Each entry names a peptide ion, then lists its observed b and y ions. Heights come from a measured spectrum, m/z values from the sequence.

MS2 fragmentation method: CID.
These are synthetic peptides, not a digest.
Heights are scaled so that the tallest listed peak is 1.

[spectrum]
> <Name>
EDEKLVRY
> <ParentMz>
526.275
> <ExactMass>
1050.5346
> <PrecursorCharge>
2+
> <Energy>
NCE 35
[182.081, 0.10] [y1]
[245.077, 0.04] [b2]
[338.182, 0.39] [y2]
[339.719, 0.22] [y5²⁺]
[374.119, 0.05] [b3]
[404.240, 1.00] [y6²⁺]
[435.738, 0.78] [b7²⁺]
[437.251, 0.49] [y3]
[461.753, 0.35] [y7²⁺]
[502.214, 0.05] [b4]
[550.335, 0.78] [y4]
[615.298, 0.06] [b5]
[678.430, 0.20] [y5]
[714.367, 0.05] [b6]
[807.472, 0.12] [y6]
[870.468, 0.12] [b7]
[922.499, 0.02] [y7]

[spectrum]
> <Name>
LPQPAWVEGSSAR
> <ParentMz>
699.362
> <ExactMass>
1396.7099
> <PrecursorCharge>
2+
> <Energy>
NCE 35
[333.188, 0.01] [y3]
[339.203, 0.05] [b3]
[420.220, 0.02] [y4]
[477.242, 0.13] [y5]
[507.293, 0.03] [b5]
[530.265, 0.06] [y10²⁺]
[594.294, 0.09] [y11²⁺]
[606.284, 0.18] [y6]
[642.820, 0.35] [y12²⁺]
[705.353, 0.17] [y7]
[792.440, 0.04] [b7]
[891.432, 0.12] [y8]
[921.483, 0.05] [b8]
[962.469, 0.06] [y9]
[1059.522, 1.00] [y10]
[1187.580, 0.12] [y11]

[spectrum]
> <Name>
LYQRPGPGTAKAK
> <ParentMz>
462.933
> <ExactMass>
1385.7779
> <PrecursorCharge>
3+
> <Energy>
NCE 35
[277.155, 0.10] [b2]
[281.161, 0.02] [b4²⁺]
[336.706, 0.01] [y7²⁺]
[405.213, 0.02] [b3]
[406.724, 0.01] [b7²⁺]
[413.743, 0.06] [y9²⁺]
[491.793, 0.11] [y10²⁺]
[555.823, 1.00] [y11²⁺]
[561.314, 0.02] [b4]
[620.844, 0.02] [b12²⁺]
[637.354, 0.26] [y12²⁺]

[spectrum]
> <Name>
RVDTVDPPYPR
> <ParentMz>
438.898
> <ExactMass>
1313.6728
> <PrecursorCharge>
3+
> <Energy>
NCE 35
[266.648, 0.02] [y4²⁺]
[272.172, 0.05] [y2]
[286.164, 0.09] [b5²⁺]
[315.174, 1.00] [y5²⁺]
[343.677, 0.13] [b6²⁺]
[371.204, 0.02] [b3]
[372.687, 0.66] [y6²⁺]
[392.203, 0.17] [b7²⁺]
[422.222, 0.02] [y7²⁺]
[472.251, 0.10] [b4]
[522.261, 0.01] [b9²⁺]
[532.288, 0.20] [y4]
[571.320, 0.34] [b5]
[629.341, 0.19] [y5]
[686.347, 0.55] [b6]
[744.367, 0.10] [y6]

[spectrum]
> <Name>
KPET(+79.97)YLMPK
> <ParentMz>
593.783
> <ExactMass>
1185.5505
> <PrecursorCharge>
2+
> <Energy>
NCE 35
[226.155, 0.44] [b2]
[244.166, 0.74] [y2]
[326.180, 0.04] [y5²⁺]
[355.198, 0.08] [b3]
[375.206, 0.38] [y3]
[416.687, 0.01] [y6²⁺]
[472.203, 0.09] [b7²⁺]
[481.209, 0.18] [y7²⁺]
[488.290, 0.13] [y4]
[520.730, 0.03] [b8²⁺]
[529.735, 0.32] [y8²⁺]
[536.212, 1.00] [b4]
[651.353, 0.27] [y5]
[699.275, 0.04] [b5]
[812.359, 0.31] [b6]
[832.367, 0.26] [y6]
[943.399, 0.90] [b7]
[961.410, 0.24] [y7]
[1040.452, 0.07] [b8]
[1058.463, 0.17] [y8]